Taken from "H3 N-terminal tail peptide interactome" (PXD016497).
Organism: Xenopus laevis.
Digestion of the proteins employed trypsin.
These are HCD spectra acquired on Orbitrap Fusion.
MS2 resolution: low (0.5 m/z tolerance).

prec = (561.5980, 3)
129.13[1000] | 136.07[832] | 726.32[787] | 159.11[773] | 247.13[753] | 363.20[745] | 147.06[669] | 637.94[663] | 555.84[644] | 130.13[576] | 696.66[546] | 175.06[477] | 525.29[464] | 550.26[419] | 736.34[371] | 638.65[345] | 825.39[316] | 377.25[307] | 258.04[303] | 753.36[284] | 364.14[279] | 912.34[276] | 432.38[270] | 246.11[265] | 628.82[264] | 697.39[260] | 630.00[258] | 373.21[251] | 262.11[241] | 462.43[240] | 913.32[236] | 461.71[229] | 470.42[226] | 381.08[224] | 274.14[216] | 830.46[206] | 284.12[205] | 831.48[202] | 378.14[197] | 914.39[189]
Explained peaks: [(129.13, "y1-H2O"), (136.07, "imm Y"), (726.32, "y6"), (159.11, "imm W"), (363.20, "y3 or a3"), (147.06, "y1"), (555.84, "precursor-H2O³⁺"), (696.66, "y11²⁺"), (525.29, "y8²⁺"), (377.25, "b6-H2O²⁺"), (753.36, "b6-H2O"), (912.34, "y7"), (373.21, "b3-H2O"), (470.42, "b7-H2O²⁺"), (274.14, "b2-H2O")]
ID: QYVENHWYSLSEK (confidence 0.99)
Modifications: none
Chemical formula: C77H107N19O24
Precursor mass error: -0.9 ppm
Intensity explained: 50%
Bonds covered: 5 of 12
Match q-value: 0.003